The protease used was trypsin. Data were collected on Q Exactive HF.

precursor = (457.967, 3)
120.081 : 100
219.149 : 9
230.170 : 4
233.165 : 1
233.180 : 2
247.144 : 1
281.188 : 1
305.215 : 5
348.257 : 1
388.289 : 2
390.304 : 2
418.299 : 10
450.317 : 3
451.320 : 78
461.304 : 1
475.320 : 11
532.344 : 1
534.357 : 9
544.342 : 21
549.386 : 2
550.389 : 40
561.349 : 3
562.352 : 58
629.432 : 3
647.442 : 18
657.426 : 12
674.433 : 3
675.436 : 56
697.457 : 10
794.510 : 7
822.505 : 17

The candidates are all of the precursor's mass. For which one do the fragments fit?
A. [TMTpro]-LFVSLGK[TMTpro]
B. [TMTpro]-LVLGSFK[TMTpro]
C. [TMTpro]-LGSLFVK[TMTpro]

Answer: C
Counting the matched b and y ions gives 2 for A, 2 for B and 8 for C.

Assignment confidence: 0.99
What each peak is:
m/z 451.320: y1
m/z 550.389: y2
m/z 697.457: y3
m/z 418.299: b1
m/z 475.320: b2
m/z 562.352: b3
m/z 675.436: b4
m/z 822.505: b5
m/z 544.342: b3-H2O
m/z 657.426: b4-H2O
m/z 390.304: a1
m/z 534.357: a3
m/z 647.442: a4
m/z 794.510: a5
m/z 219.149: int FV-CO
m/z 247.144: int FV
m/z 120.081: imm F
m/z 305.215: whole tag